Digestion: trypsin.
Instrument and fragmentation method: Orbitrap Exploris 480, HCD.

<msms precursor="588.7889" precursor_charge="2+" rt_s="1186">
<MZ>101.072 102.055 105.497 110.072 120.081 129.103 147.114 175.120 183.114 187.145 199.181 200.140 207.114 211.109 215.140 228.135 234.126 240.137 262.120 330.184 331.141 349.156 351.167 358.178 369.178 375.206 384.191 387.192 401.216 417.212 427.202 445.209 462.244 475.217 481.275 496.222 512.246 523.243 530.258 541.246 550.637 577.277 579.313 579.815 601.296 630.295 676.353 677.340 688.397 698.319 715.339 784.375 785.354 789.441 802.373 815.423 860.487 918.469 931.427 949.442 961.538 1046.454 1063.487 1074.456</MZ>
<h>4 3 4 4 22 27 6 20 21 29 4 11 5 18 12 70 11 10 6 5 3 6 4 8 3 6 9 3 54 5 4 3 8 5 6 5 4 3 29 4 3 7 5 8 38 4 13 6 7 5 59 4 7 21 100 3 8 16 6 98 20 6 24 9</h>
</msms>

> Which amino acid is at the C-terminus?
Arginine, symbol R.

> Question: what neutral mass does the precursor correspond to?
Taking the proton mass 1.00728 off the m/z and then multiplying by 2 gives 1175.563 Da.

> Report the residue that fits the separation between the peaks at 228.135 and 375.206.
For a gap of 147.071, the match is phenylalanine (F), with residue mass 147.068.

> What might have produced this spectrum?
LNFSNAEPER
Est. probability: 0.99
Other contenders: none

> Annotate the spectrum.
102.06,E immonium
120.08,F immonium
175.12,y1+
200.14,a2+
211.11,b2-NH3+
228.14,b2+
234.13,int. NF-CO
262.12,int. NF
358.18,y6++
375.21,b3+
384.19,y3-NH3+
401.22,y3+
445.21,b4-NH3+
512.25,y4-H2O+
523.24,y9-H2O++
530.26,y4+
601.30,y5+
630.30,b6-NH3+
698.32,y6-NH3+
715.34,y6+
785.35,y7-NH3+
802.37,y7+
931.43,y8-H2O+
949.44,y8+
1046.45,y9-NH3+
1063.49,y9+
Probably co-isolated: EKEIVDTWR, 2+, precursor 588.31. Ions: b3+ 387.19, y3+ 462.24, y4+ 577.28, b7+ 815.42, y7+ 918.47